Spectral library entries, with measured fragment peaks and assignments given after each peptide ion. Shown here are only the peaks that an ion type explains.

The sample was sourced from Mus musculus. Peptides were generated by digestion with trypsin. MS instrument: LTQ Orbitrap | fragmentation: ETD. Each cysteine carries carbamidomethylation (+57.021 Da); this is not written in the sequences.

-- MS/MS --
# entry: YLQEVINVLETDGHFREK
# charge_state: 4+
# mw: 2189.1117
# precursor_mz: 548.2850
m/z (Th)	rel. int.	Ion
131.094	404	z1
147.113	41	y1
260.136	529	z2
276.155	48	y2
416.237	746	z3
436.710	119	z7++
487.234	304	z8++
551.755	200	z9++
563.305	142	z4
608.297	154	z10++
657.831	128	z11++
763.433	57	c6
814.916	142	c14++
815.419	205	c14++ isotope
877.476	140	c7
885.449	98	z15++
888.451	764	c15++
966.501	475	c16++
974.468	72	z8+H
976.545	103	c8
1031.022	1000	c17++
1103.514	41	z9+H
1104.512	46	z9+H isotope
1216.594	50	z10+H
1218.671	231	c10
1315.659	38	z11+H
1316.667	41	z11+H isotope
1319.719	82	c11
1775.892	63	c15
Conf.: almost certain, 99%

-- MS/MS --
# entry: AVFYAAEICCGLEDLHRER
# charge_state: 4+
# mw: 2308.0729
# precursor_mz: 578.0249
m/z (Th)	rel. int.	Ion
159.100	480	z1
188.139	239	c2
288.142	77	z2
335.207	234	c3
405.210	79	z6++
444.243	436	z3
469.731	93	z7++
498.270	327	c4
526.273	113	z8++
554.784	100	z9++
569.307	130	c5
640.344	103	c6
741.345	160	z18+++
741.680	239	z18+++ isotope
835.877	99	z13++
871.395	134	z14++
882.470	53	c8
906.914	293	z15++
933.927	375	c16++
934.429	498	c16++ isotope
988.445	277	z16++
988.946	395	z16++ isotope
1011.977	68	c17++
1012.479	135	c17++ isotope
1042.500	176	c9
1052.546	56	z8+H
1061.979	269	z17++
1062.481	546	z17++ isotope
1076.499	673	c18++
1077.000	1000	c18++ isotope
1202.530	86	c10
1259.552	91	c11
1501.676	62	c13
1502.679	68	c13 isotope
1813.825	75	z15+H
1814.826	98	z15+H isotope
1976.887	89	z16+H
Conf.: almost certain, 99%